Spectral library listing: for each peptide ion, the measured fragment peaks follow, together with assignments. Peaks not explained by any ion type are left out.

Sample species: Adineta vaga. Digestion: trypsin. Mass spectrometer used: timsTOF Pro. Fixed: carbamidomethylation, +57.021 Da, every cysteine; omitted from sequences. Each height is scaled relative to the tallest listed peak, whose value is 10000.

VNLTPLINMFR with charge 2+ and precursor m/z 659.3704
890.491:10000 y7
991.540:1616 y8
680.352:1221 y5
567.271:877 y4
327.203:636 b3
428.255:421 b4
1104.622:353 y9
873.471:303 y7-17
793.443:286 y6
214.119:272 b2
410.245:231 b4-18
550.246:229 y4-17
569.314:226 PLINM internal
650.368:199 precursor-18(2+)
1086.620:194 y9-18
973.526:190 y8-18
411.226:187 b4-17
1218.678:126 y10
601.329:109 y10-17(2+)
305.164:107 y2-17
Match confidence: 0.99